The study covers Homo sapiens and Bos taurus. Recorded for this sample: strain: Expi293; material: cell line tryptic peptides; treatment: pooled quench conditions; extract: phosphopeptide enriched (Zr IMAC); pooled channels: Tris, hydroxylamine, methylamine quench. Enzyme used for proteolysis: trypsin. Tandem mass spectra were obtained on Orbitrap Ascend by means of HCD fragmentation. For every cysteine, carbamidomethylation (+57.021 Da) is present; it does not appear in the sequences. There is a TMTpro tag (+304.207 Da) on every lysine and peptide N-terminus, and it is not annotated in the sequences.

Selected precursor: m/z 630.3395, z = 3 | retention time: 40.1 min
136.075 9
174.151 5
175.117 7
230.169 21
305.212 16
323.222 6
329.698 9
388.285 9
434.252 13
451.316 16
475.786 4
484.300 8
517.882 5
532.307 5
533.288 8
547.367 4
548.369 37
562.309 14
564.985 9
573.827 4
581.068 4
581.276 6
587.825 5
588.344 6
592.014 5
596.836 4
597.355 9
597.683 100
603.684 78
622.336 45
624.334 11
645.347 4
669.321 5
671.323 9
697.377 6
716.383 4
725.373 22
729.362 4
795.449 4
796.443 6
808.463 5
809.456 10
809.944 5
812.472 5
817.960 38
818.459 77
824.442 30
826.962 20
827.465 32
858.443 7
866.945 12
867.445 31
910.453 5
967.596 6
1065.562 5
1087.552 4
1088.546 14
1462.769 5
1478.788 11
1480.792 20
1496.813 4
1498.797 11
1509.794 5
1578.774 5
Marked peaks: 451.316 (y1), 548.369 (y2), 1065.562 (y6), 533.288 (y6 2+), 434.252 (b1), 562.309 (b2), 725.373 (b3), 824.442 (b4), 587.825 (b7 2+), 671.323 (b8 2+), 967.596 (y6-H3PO4), 484.300 (y6-H3PO4 2+), 622.336 (b8-H3PO4 2+), 697.377 (a3), 796.443 (a4), 597.683 (precursor-H3PO4 3+), 624.334 (precursor-H2O 3+), 136.075 (imm Y), 305.212 (intact tag)
Possible sequences:
* EQYVPPRS[+79.9663]PK, almost certain
Calculated monoisotopic mass: 1888.0105 Da; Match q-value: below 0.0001; Neutral mass: 1887.997 Da; Order not fixed by the main ion series: P5-R7